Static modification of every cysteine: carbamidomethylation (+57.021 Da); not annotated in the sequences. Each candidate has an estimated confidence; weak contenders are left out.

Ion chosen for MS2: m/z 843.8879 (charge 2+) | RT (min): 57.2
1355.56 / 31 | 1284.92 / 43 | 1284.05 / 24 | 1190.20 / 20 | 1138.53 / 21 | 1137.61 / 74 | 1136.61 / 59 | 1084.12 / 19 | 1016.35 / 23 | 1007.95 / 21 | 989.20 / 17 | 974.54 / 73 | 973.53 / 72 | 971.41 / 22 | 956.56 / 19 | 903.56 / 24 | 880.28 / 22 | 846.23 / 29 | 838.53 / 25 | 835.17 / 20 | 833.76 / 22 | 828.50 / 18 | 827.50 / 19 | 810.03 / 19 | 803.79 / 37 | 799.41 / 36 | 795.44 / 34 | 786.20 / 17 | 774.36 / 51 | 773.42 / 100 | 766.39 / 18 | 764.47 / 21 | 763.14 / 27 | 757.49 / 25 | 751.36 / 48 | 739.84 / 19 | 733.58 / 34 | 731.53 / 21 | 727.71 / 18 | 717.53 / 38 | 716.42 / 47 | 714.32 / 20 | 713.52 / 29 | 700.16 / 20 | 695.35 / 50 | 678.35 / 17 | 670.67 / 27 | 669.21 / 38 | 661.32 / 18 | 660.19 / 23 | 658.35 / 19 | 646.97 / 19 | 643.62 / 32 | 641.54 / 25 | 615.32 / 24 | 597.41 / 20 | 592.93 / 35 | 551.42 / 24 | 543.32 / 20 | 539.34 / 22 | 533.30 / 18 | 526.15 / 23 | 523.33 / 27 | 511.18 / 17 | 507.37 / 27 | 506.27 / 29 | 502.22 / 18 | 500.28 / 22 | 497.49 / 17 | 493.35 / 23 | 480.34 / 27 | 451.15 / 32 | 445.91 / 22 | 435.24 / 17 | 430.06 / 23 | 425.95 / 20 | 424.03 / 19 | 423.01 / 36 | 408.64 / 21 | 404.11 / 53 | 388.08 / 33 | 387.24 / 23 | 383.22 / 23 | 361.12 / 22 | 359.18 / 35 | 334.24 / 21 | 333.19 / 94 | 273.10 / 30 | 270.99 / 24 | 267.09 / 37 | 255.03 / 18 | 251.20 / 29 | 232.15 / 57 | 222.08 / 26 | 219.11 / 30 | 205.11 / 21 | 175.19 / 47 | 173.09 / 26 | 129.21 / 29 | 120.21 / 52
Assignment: FGQAFYEAGPACGVGR
Certainty: firm, 99%
Not ruled out: nothing close
Mods: only the fixed ones; Calculated mass: 1685.7620 Da; Error: -0.5 ppm; Cleavages seen: 10 of 15; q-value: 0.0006; Order taken from the database: F1-G2, P10-V14
Labelled peaks: 773.42 is y8, 333.19 is b3, 973.53 is y10, 1136.61 is y11, 232.15 is y2, 404.11 is b4, 774.36 is y8 M+1, 175.19 is y1, 716.42 is y7, 423.01 is y9^2+, 523.33 is a5, 551.42 is b5, 387.24 is b4-NH3, 971.41 is b9, 205.11 is b2, 835.17 is precursor-H2O^2+, 533.30 is b5-H2O

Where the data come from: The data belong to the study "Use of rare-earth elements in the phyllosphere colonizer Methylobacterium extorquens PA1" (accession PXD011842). Source organism: Methylorubrum extorquens PA1. Sample details: strain: PA1; material: bacterial cells. The digest was prepared with trypsin. The mass spectrometer used was Orbitrap Fusion, with HCD as the fragmentation method. Low-resolution MS/MS; allow 0.5 m/z on fragment masses.